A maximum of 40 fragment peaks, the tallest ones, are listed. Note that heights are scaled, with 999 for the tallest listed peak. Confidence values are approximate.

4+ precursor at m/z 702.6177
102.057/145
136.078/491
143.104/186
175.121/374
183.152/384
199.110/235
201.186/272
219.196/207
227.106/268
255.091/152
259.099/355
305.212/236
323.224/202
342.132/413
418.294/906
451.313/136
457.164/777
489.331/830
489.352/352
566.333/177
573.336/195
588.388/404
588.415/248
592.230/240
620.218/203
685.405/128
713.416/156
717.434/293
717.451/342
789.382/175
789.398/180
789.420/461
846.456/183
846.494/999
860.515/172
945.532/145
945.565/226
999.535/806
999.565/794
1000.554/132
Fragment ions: 846.494: b5 | 418.294: b1 | 489.331: b2 | 999.535: y9 | 457.164: int PEDD | 136.078: imm(Y) | 789.420: y7 | 342.132: int PED | 175.121: y1 | 717.451: b4 | 227.106: int PE | 588.415: b3 | 305.212: intact tag | 199.110: int PE-CO | 945.565: b6 | 573.336: y5 | 102.057: imm(E)
Ranking: {"(+304.21)-LAVEEVPEDDYMLPLSEAEVVR": 0.90}
Modified residues: an iTRAQ 8-plex tag on the N-terminus | Formula: C117[13C]7H199N28[15N]O42S | Monoisotopic mass: 2806.4253 Da | Mass error: +5.8 ppm | Bond coverage: 10 of 21 | Measured neutral mass: 2806.442 Da

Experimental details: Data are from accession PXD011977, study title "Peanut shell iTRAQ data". Species sampled: Arachis hypogaea. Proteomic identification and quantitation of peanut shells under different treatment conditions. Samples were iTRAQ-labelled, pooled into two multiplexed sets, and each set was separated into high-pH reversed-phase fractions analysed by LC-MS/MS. Sample details: run type: fraction series; material: shell; extract: high-pH reversed-phase peptide fraction; itraq channels: mixed treatment conditions. Enzyme: trypsin. Source instrument: TripleTOF 5600.